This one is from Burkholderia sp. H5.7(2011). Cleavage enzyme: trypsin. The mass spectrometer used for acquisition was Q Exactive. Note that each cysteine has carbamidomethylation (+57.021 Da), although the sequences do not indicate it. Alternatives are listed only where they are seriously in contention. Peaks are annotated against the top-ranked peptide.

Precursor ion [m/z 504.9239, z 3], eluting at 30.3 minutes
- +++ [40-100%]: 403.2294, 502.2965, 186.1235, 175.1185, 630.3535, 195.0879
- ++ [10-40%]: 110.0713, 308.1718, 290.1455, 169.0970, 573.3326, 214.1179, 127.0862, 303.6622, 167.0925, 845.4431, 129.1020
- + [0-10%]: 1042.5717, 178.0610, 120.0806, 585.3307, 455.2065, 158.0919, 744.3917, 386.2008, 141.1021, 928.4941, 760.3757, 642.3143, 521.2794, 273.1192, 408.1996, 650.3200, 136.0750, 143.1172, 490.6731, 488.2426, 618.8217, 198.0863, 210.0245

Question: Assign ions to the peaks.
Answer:
m/z 175.1185: y1 +R
m/z 290.1455: y2 +D
m/z 403.2294: y3 +L
m/z 502.2965: y4 +V
m/z 573.3326: y5 +A
m/z 630.3535: y6 +G
m/z 744.3917: y7 +N
m/z 845.4431: y8 +T
m/z 650.3200: y12^2
m/z 214.1179: b2 +NV
m/z 408.1996: b4 +GH
m/z 521.2794: b5 +L
m/z 158.0919: y1-NH3
m/z 273.1192: y2-NH3
m/z 386.2008: y3-NH3
m/z 186.1235: a2
m/z 167.0925: int. GH-CO
m/z 195.0879: int. GH
m/z 308.1718: int. GHL
m/z 455.2065: int. GHLM[+15.9949]
m/z 110.0713: H immonium

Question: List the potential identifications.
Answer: {"NVGHLM[+15.9949]TNGAVLDR": "almost certain, 99%"}